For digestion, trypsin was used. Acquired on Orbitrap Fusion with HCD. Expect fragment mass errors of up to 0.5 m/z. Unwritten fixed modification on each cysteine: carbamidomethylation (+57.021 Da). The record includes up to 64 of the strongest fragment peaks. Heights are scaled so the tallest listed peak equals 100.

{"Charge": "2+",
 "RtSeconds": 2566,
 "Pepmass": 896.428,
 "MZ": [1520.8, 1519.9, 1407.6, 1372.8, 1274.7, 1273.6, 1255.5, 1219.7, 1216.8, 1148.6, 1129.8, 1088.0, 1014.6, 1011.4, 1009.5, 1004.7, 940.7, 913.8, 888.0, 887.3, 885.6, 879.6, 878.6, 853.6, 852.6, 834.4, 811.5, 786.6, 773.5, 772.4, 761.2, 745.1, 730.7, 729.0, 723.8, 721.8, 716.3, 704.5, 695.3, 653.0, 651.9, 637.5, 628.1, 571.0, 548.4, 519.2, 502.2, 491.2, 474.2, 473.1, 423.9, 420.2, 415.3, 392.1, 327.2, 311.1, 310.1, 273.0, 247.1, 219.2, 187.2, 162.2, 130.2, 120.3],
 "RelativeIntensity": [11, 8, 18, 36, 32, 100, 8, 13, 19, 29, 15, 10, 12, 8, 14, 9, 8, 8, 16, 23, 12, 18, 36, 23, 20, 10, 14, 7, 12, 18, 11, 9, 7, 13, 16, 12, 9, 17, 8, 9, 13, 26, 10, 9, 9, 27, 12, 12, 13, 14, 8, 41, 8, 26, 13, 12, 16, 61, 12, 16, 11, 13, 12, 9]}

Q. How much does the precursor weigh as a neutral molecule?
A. Evaluating 2 × (m/z − 1.00728) gives 1790.841 Da.

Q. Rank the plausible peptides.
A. SGQFVGSDELGNKYYK
How sure: 99%

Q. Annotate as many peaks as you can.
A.
y11+ 1273.6
b3+ 273.0
b4+ 420.2
y12+ 1372.8
y11+ isotope 1274.7
b5+ 519.2
a4+ 392.1
y11++ 637.5
precursor-H2O++ 887.3
y10+ 1216.8
y6+ 772.4
y2+ 310.1
y9+ 1129.8
y3+ 473.1
y1-NH3+ 130.2
b5-NH3+ 502.2
y8+ 1014.6
a5+ 491.2
y7+ 885.6
y6+ isotope 773.5
b8-NH3+ 761.2
a6+ 548.4
immonium F 120.3
y13+ 1519.9
y11-H2O+ 1255.5

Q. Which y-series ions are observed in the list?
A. y2, y3, y6, y7, y8, y9, y10, y11, y12 and y13.

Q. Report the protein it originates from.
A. NADH:ubiquinone oxidoreductase 17.2 kD subunit (TK0001_5069, A0A2N9AWF8), residues 60 to 75 (other genes whose proteins hold it: 1).

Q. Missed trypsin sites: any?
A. 1; cleavage was missed after K13.